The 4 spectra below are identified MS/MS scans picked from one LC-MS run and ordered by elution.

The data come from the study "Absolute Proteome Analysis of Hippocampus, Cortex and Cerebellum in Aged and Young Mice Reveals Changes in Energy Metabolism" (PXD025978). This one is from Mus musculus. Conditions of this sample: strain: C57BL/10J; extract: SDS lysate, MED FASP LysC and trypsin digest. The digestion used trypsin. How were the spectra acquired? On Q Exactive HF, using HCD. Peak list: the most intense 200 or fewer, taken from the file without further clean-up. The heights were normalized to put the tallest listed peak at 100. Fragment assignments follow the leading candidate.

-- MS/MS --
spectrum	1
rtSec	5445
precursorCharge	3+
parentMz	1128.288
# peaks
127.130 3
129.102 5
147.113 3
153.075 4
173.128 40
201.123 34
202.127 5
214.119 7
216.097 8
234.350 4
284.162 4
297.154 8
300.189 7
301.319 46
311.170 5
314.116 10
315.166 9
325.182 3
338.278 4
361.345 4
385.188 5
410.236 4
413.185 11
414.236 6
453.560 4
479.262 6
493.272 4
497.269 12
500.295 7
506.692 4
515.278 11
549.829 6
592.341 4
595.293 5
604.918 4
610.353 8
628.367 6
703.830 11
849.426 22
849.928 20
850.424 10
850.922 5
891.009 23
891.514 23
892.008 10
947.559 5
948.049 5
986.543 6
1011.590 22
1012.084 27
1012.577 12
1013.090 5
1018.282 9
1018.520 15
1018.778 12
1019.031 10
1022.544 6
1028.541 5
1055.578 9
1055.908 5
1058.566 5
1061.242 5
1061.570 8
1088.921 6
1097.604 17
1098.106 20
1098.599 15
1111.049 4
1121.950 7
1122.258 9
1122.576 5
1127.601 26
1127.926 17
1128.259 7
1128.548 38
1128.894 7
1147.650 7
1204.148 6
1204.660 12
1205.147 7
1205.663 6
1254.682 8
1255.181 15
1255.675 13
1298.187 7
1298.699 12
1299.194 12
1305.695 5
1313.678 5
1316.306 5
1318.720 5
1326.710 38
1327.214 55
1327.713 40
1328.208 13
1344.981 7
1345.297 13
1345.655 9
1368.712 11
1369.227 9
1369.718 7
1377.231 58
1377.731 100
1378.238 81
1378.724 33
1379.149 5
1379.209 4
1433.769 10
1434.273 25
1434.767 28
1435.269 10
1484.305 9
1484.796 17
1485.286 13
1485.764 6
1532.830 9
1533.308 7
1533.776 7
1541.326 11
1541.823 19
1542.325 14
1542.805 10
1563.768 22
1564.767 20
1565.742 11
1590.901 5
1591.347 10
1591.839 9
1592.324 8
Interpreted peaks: 129.102 = y(1)-H2O, 147.113 = y(1), 173.128 = a(2), 201.123 = b(2), 202.127 = b(2) M+1, 214.119 = int VN, 216.097 = int NT, 297.154 = int VNT-H2O, 300.189 = b(3), 315.166 = int VNT, 414.236 = b(4), 497.269 = b(5)-H2O, 500.295 = y(8)(2+), 515.278 = b(5), 549.829 = y(9)(2+), 610.353 = b(6)-H2O, 628.367 = b(6), 891.009 = y(16)(2+), 891.514 = y(16)(2+) M+1, 892.008 = y(16)(2+) M+2, 947.559 = y(17)(2+), 1011.590 = y(18)(2+), 1012.084 = y(18)(2+) M+1, 1012.577 = y(18)(2+) M+2, 1097.604 = y(20)(2+), 1098.106 = y(20)(2+) M+1, 1098.599 = y(20)(2+) M+2, 1121.950 = precursor-NH3(3+), 1204.148 = y(22)(2+), 1204.660 = y(22)(2+) M+1, 1254.682 = y(23)(2+), 1255.181 = y(23)(2+) M+1, 1255.675 = y(23)(2+) M+2, 1298.187 = y(24)(2+), 1298.699 = y(24)(2+) M+1, 1299.194 = y(24)(2+) M+2, 1326.710 = y(25)(2+), 1327.214 = y(25)(2+) M+1, 1327.713 = y(25)(2+) M+2, 1328.208 = y(25)(2+) M+3, 1368.712 = y(26)-NH3(2+), 1377.231 = y(26)(2+), 1377.731 = y(26)(2+) M+1, 1378.238 = y(26)(2+) M+2, 1433.769 = y(27)(2+), 1434.273 = y(27)(2+) M+1, 1434.767 = y(27)(2+) M+2, 1435.269 = y(27)(2+) M+3, 1484.305 = y(28)(2+), 1484.796 = y(28)(2+) M+1, 1485.286 = y(28)(2+) M+2, 1532.830 = y(29)-NH3(2+), 1541.326 = y(29)(2+), 1541.823 = y(29)(2+) M+1, 1542.325 = y(29)(2+) M+2
Peptide call: TVVNTITGSTNVGDQLPTGQLSVVPWRRTGVK via the M+2 peak [high, 99%]
Chemical formula: C147H246N44O47
Share of listed intensity explained: 60%
Taxon: Mus musculus
Measured neutral mass: 3381.842 Da (M+2 peak)
Order taken from the database: T1-V2, N11-V12, G13-D14, P17-V23, P25-V31

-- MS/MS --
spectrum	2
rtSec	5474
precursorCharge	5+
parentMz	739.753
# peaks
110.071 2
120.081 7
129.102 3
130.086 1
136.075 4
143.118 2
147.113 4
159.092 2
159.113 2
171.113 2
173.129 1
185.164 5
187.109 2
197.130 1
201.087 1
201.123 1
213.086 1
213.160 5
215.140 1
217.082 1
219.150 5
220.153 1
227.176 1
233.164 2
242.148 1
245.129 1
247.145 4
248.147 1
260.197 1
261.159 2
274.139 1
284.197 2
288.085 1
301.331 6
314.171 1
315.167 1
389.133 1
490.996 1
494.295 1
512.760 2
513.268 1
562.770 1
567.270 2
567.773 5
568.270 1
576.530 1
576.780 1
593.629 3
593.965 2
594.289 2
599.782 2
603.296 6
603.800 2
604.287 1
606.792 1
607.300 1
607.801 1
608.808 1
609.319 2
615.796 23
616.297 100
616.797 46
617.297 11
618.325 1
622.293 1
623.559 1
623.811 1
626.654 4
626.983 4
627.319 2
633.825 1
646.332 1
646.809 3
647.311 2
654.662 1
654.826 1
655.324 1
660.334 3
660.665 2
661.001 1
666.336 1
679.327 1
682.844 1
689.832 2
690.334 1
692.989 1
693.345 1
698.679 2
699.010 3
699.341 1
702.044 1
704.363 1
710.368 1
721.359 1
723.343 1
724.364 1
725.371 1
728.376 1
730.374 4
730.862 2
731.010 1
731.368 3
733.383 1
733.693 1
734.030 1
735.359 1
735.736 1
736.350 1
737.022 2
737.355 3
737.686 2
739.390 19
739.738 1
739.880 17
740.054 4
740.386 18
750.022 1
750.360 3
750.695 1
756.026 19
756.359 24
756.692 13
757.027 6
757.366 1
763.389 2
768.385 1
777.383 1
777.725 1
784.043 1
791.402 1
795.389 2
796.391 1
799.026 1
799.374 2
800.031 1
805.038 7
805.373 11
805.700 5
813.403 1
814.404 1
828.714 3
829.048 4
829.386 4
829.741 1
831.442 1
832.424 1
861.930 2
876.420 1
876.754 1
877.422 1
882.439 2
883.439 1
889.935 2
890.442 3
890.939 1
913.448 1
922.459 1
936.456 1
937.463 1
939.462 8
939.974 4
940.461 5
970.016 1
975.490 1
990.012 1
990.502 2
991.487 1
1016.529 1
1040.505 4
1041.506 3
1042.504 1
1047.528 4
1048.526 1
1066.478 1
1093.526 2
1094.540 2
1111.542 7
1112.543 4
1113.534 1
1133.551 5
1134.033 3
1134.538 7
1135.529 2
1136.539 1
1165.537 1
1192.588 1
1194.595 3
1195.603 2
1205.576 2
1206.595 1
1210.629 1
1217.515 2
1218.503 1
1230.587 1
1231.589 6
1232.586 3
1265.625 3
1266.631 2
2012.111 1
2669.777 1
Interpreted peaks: 110.071 = immonium H, 120.081 = immonium F, 129.102 = y(1)-H2O, 130.086 = y(1)-NH3, 147.113 = y(1), 159.092 = immonium W, 242.148 = int LAG, 260.197 = y(2), 284.197 = int VLA, 288.085 = int DDG, 389.133 = int TDDG, 494.295 = y(4), 593.629 = b(18)(3+), 593.965 = b(18)(3+) M+1, 609.319 = y(5), 626.654 = b(19)(3+), 626.983 = b(19)(3+) M+1, 627.319 = b(19)(3+) M+2, 660.334 = b(13)(2+), 698.679 = b(21)(3+), 699.010 = b(21)(3+) M+1, 699.341 = b(21)(3+) M+2, 737.022 = b(22)(3+), 737.355 = b(22)(3+) M+1, 737.686 = b(22)(3+) M+2, 756.026 = b(23)(3+), 756.359 = b(23)(3+) M+1, 756.692 = b(23)(3+) M+2, 757.027 = b(23)(3+) M+3, 777.383 = y(6)-H2O, 795.389 = y(6), 796.391 = y(6) M+1, 805.038 = b(24)(3+), 805.373 = b(24)(3+) M+1, 805.700 = b(24)(3+) M+2, 828.714 = b(25)(3+), 829.048 = b(25)(3+) M+1, 829.386 = b(25)(3+) M+2, 882.439 = y(7), 883.439 = y(7) M+1, 889.935 = b(18)(2+), 890.442 = b(18)(2+) M+1, 890.939 = b(18)(2+) M+2, 939.462 = y(8), 940.461 = y(8) M+1, 990.012 = b(20)(2+), 1040.505 = y(9), 1041.506 = y(9) M+1, 1042.504 = y(9) M+2, 1047.528 = b(21)(2+), 1093.526 = y(10)-H2O, 1111.542 = y(10), 1112.543 = y(10) M+1, 1133.551 = b(23)(2+), 1192.588 = y(11)-H2O, 1210.629 = y(11)
Peptide call: GDRAGVLAGHDNRVSCLGVTDDGM[+15.9949]AVATGSWDSFLK via the M+1 peak [fairly high, 85%]
Chemical formula: C155H245N47O54S2
Share of listed intensity explained: 32%
Taxon: Mus musculus
Measured neutral mass: 3693.729 Da (M+1 peak)
Order taken from the database: G1-R13, V14-G18, S33-F34

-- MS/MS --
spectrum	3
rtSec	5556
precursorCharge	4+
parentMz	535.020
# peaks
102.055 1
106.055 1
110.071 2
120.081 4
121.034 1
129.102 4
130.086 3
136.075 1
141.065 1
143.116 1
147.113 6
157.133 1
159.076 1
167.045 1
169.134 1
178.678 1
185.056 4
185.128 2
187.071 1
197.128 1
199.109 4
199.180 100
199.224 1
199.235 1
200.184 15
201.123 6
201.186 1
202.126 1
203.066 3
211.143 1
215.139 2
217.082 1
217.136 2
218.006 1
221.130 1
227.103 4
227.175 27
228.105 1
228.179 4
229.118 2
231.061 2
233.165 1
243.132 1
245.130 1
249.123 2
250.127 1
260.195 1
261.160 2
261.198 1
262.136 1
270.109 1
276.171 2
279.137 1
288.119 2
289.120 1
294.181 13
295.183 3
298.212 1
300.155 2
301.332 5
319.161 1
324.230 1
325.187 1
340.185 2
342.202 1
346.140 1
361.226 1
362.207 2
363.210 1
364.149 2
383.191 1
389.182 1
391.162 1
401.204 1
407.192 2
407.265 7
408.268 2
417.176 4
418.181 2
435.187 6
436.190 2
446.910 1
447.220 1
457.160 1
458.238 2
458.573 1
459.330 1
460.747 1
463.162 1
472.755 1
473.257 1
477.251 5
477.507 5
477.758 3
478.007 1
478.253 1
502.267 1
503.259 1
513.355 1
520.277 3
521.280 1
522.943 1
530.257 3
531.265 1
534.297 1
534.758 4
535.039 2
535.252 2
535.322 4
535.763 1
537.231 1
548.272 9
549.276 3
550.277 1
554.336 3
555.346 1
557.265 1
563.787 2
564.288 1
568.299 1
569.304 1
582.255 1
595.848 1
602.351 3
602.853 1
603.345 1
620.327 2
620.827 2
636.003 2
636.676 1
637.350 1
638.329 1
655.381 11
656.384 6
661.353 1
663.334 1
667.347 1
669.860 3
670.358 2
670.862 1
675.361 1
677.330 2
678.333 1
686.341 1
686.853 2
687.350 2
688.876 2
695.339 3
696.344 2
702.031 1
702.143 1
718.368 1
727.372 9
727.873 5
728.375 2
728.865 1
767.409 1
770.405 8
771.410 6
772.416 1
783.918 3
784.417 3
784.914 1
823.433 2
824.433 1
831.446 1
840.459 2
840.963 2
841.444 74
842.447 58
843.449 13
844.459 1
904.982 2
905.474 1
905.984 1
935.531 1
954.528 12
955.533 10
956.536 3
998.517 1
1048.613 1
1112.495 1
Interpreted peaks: 102.055 = immonium E, 110.071 = immonium H, 129.102 = y(1)-H2O, 130.086 = y(1)-NH3, 147.113 = y(1), 203.066 = a(2), 231.061 = b(2), 262.136 = y(2), 279.137 = y(5)(2+), 319.161 = y(3), 446.910 = y(12)(3+), 457.160 = b(4), 522.943 = y(14)(3+), 557.265 = y(5), 563.787 = y(10)(2+), 564.288 = y(10)(2+) M+1, 620.327 = y(11)(2+), 620.827 = y(11)(2+) M+1, 636.003 = y(17)(3+), 661.353 = y(12)-NH3(2+), 669.860 = y(12)(2+), 670.358 = y(12)(2+) M+1, 670.862 = y(12)(2+) M+2, 718.368 = y(13)-H2O(2+), 727.372 = y(13)(2+), 727.873 = y(13)(2+) M+1, 728.375 = y(13)(2+) M+2, 783.918 = y(14)(2+), 784.417 = y(14)(2+) M+1, 784.914 = y(14)(2+) M+2, 831.446 = y(15)-H2O(2+), 840.459 = y(15)(2+), 840.963 = y(15)(2+) M+1, 904.982 = y(16)(2+)
Peptide call: DDPELIDVLVRNAETHGDK via the M+1 peak [fairly high, 90%]
Chemical formula: C90H146N26O34
Share of listed intensity explained: 11%
Taxon: Mus musculus
Measured neutral mass: 2136.051 Da (M+1 peak)
Order taken from the database: V10-E14, T15-H16

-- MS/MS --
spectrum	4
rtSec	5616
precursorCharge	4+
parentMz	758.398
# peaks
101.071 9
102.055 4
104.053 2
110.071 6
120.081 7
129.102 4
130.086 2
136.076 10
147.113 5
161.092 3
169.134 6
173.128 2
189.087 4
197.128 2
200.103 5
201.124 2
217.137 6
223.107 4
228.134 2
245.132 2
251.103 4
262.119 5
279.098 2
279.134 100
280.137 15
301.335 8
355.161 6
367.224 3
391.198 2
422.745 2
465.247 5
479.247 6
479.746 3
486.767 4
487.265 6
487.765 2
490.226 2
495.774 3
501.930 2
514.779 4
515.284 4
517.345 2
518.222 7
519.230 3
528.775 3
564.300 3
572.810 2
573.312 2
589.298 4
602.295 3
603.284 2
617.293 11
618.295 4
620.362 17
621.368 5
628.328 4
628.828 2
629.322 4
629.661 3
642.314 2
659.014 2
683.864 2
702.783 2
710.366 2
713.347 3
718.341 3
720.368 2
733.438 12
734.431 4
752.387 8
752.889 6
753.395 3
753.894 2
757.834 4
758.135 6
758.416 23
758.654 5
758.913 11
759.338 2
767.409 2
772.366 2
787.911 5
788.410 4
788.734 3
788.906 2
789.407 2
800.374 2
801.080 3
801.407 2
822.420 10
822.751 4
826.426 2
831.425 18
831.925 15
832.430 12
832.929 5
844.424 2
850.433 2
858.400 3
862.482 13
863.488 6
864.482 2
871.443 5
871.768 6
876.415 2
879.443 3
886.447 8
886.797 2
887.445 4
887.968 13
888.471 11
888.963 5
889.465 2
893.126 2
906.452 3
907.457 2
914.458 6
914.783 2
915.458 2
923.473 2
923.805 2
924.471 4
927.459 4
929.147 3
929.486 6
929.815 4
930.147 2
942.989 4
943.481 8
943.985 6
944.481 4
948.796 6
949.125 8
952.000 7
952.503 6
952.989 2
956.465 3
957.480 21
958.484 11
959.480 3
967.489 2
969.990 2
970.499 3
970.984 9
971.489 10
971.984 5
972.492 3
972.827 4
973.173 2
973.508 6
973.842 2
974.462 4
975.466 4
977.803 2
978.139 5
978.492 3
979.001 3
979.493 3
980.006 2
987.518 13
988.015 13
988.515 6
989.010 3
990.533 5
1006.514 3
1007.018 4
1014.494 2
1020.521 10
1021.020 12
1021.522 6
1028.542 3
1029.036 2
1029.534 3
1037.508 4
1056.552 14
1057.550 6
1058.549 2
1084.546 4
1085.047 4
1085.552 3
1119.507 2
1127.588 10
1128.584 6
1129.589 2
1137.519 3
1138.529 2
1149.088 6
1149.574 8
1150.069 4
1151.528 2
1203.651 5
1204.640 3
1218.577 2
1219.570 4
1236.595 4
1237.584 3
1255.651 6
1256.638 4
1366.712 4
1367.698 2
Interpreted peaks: 101.071 = immonium Q, 102.055 = immonium E, 104.053 = immonium M, 110.071 = immonium H, 129.102 = y(1)-H2O, 130.086 = y(1)-NH3, 136.076 = immonium Y, 147.113 = y(1), 173.128 = int IS-CO, 200.103 = int AQ, 201.124 = int IS, 217.137 = a(2), 228.134 = int VQ, 245.132 = b(2), 367.224 = y(6)(2+), 422.745 = y(7)-H2O(2+), 479.247 = b(9)(2+), 479.746 = b(9)(2+) M+1, 486.767 = y(8)-H2O(2+), 487.265 = b(4), 495.774 = y(8)(2+), 501.930 = y(13)(3+), 517.345 = y(4), 528.775 = b(10)(2+), 564.300 = b(11)(2+), 620.362 = y(5), 621.368 = y(5) M+1, 628.328 = b(12)(2+), 628.828 = b(12)(2+) M+1, 683.864 = y(12)(2+), 733.438 = y(6), 752.387 = y(13)(2+), 752.889 = y(13)(2+) M+1, 753.395 = y(13)(2+) M+2, 753.894 = y(13)(2+) M+3, 787.911 = y(14)(2+), 788.410 = y(14)(2+) M+1, 788.906 = y(14)(2+) M+2, 789.407 = y(14)(2+) M+3, 822.420 = y(15)-H2O(2+), 831.425 = y(15)(2+), 831.925 = y(15)(2+) M+1, 832.430 = y(15)(2+) M+2, 832.929 = y(15)(2+) M+3, 862.482 = y(7), 863.488 = y(7) M+1, 879.443 = y(16)-NH3(2+), 886.447 = b(8), 887.445 = b(8) M+1, 887.968 = y(16)(2+), 888.471 = y(16)(2+) M+1, 929.147 = y(26)(3+), 929.486 = a(9), 942.989 = y(17)-H2O(2+), 943.481 = y(17)-NH3(2+), 943.985 = y(17)-NH3(2+) M+1, 944.481 = y(17)-NH3(2+) M+2, 952.000 = y(17)(2+), 952.503 = y(17)(2+) M+1, 957.480 = b(9), 958.484 = b(9) M+1, 959.480 = b(9) M+2, 970.984 = b(19)(2+), 971.489 = b(19)(2+) M+1, 971.984 = b(19)(2+) M+2, 972.492 = b(19)(2+) M+3, 973.508 = y(8)-NH3, 987.518 = y(18)(2+), 988.015 = y(18)(2+) M+1, 988.515 = y(18)(2+) M+2, 989.010 = y(18)(2+) M+3, 990.533 = y(8), 1020.521 = b(20)(2+), 1021.020 = b(20)(2+) M+1, 1021.522 = b(20)(2+) M+2, 1028.542 = y(19)-NH3(2+), 1029.036 = y(19)-NH3(2+) M+1, 1029.534 = y(19)-NH3(2+) M+2, 1056.552 = b(10), 1057.550 = b(10) M+1, 1058.549 = b(10) M+2, 1084.546 = b(21)(2+), 1085.047 = b(21)(2+) M+1, 1085.552 = b(21)(2+) M+2, 1127.588 = b(11), 1128.584 = b(11) M+1, 1129.589 = b(11) M+2, 1149.088 = b(22)(2+), 1203.651 = y(11), 1255.651 = b(12), 1366.712 = y(12)
Peptide call: LMELRGADAVAQISAHYGGVQEICTRLK via the M+1 peak [high, 99%]
Chemical formula: C130H217N39O40S2
Share of listed intensity explained: 52%
Taxon: Mus musculus
Measured neutral mass: 3029.563 Da (M+1 peak)
Order taken from the database: L1-M2, E3-L4, R5-D8, T25-L27